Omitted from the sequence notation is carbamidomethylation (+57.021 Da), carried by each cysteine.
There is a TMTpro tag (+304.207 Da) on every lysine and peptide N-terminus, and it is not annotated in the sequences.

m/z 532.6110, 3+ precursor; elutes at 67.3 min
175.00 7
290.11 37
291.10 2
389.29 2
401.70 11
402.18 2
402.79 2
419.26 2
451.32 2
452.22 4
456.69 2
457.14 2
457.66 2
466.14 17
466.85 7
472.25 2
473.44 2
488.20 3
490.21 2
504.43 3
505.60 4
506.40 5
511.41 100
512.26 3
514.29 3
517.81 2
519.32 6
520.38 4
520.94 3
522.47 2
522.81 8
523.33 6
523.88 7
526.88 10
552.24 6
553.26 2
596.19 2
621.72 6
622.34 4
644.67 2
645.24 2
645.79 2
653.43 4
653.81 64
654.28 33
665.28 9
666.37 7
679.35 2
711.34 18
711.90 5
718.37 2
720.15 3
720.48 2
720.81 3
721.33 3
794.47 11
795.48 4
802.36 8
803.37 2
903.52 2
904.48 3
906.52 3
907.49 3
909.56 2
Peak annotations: y1 = 175.00; y2 = 290.11; y6++ = 401.70; y7++ or b5++ = 466.14; b2 = 519.32; b6++ = 522.81; parent-H2O+++ = 526.88; y4 = 552.24; y4 isotope = 553.26; b8++ = 653.81; y5 = 665.28; b9++ = 711.34; b4 = 794.47; b4 isotope = 795.48; y6 = 802.36; y6 isotope = 803.37
Likeliest peptide: TLFQHLM(ox)DDR
Assignment confidence: 99%
Modified residues: oxidation on M7
Intensity explained: 45%
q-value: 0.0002
Observed mass: 1594.811 Da

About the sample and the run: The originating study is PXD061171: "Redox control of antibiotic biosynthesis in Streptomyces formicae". This sample is of Streptomyces formicae origin. Recorded for this sample: material: whole-cell biomass; medium: SFM agar; time: 5 days growth. The digestion used trypsin. The measurements used Orbitrap Eclipse as the mass spectrometer and CID for fragmentation. Fragment m/z values are accurate only to about 0.5.